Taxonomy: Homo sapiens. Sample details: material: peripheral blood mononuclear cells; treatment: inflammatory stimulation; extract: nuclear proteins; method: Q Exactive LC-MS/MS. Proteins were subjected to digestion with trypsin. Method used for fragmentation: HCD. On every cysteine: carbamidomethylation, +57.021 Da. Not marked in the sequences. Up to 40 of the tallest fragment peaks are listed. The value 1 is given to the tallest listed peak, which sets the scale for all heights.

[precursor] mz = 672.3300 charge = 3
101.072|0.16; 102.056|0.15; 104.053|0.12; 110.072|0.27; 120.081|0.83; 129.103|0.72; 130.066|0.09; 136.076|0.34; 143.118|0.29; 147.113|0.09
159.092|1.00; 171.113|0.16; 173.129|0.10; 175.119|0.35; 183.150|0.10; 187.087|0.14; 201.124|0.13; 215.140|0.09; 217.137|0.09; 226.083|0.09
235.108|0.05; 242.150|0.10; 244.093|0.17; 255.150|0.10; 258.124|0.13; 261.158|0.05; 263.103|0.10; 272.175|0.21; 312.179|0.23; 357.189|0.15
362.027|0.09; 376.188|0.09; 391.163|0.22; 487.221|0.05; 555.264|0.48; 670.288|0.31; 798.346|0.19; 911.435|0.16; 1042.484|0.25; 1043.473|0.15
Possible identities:
#1 VAWIQDFIMLQN[Deamidated]NEHR (fairly high, 95%)
Theoretical neutral mass: 2013.9731 Da | Error: -2.4 ppm | Intensity explained: 69% | Bonds covered: 9 of 15 | Protein match: Cathepsin W (CTSW, P56202) | Taxon: Homo sapiens | Observed mass: 2013.968 Da | Residues whose order the peaks leave open: V1-A2, I4-I8, N13-E14
Identified fragments:
175.119  y1
312.179  y2
555.264  y4
670.288  y5
798.346  y6
911.435  y7
1042.484  y8
171.113  b2
357.189  b3
391.163  y6-17^2+
143.118  a2
235.108  int(DF-28)
242.150  int(IQ)
244.093  int(QD)
258.124  int(AW)
263.103  int(DF)
376.188  int(DFI)
101.072  imm. Q
102.056  imm. E
104.053  imm. M
110.072  imm. H
120.081  imm. F
159.092  imm. W